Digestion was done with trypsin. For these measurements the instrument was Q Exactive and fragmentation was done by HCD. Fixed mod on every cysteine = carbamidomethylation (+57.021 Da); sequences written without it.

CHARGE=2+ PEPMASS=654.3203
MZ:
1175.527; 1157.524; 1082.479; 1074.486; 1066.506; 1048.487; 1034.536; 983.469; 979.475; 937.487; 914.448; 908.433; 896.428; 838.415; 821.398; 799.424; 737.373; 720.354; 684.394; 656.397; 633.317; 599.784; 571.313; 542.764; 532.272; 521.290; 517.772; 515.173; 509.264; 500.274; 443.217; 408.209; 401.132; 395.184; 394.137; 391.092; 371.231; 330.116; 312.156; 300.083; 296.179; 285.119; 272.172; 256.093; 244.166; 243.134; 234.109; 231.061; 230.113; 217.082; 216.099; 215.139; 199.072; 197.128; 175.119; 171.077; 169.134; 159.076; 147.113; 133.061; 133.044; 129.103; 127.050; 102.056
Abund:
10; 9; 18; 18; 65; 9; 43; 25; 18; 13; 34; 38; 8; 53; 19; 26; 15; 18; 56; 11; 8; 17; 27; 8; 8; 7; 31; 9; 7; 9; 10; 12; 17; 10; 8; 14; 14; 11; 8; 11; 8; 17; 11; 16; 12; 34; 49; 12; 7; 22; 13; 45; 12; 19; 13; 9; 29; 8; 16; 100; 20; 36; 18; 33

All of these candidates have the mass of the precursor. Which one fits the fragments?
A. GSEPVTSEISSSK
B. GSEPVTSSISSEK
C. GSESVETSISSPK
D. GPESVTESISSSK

Candidate A.

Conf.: 0.99
Peaks accounted for: {"imm. E": 102.056, "b2-H2O": 127.050, "y1-H2O": 129.103, "y1": 147.113, "b3-H2O": 256.093, "y4": 408.209, "y10-NH3++": 509.264, "y10++": 517.772, "y5": 521.290, "y6-NH3": 633.317, "y7": 737.373, "y8-NH3": 821.398, "y8": 838.415, "y9": 937.487, "y10": 1034.536, "b11": 1074.486}